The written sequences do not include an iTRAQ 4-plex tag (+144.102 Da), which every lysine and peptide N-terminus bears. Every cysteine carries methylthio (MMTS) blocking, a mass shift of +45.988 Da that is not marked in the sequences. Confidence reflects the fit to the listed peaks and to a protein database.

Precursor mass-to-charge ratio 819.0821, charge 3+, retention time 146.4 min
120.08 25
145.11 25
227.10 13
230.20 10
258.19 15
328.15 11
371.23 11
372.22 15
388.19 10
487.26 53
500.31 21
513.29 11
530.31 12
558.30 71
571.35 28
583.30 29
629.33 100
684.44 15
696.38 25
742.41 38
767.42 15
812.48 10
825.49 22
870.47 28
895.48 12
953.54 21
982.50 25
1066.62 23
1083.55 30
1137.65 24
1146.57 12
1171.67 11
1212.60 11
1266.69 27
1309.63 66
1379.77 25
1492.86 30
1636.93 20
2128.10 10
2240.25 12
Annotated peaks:
  629.33 b5
  558.30 b4
  1309.63 y12
  487.26 b3
  742.41 b6
  1083.55 y10
  583.30 y5
  870.47 b7
  982.50 y9
  120.08 F immonium
  696.38 y6
  258.19 b1
  767.42 y7
  1146.57 b9
  895.48 y8
  328.15 internal PET
  1212.60 y11
  230.20 a1
Rank 1: LNDAALQFEPETSQALGFGFR, probability 99%
Modifications: only the fixed ones
Molecular formula: C108[13C]3H167N28[15N]O34
Mass error: -2.3 ppm
Intensity explained: 59%
Bond coverage: 14 of 20
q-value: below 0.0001
Residues whose order the peaks leave open: N2-D3, F8-E9, G17-R21
Probable co-eluting peptide: ILEALQAQIAAVPR (2+), giving b3 500.31, b4 571.35, b5 684.44, y8 825.49, y9 953.54

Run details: Material from Acidithiobacillus ferrooxidans ATCC 53993 was analysed. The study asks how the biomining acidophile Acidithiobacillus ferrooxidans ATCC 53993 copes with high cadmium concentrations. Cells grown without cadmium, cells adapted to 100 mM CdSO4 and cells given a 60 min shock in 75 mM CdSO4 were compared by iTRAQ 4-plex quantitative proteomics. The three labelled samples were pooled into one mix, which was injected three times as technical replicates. Sample details: strain: ATCC 53993; material: cells; itraq mix: control (114), adapted to 100 mM CdSO4 (115), 60 min shock in 75 mM CdSO4 (116). The protease used was trypsin. Recorded on TripleTOF 5600.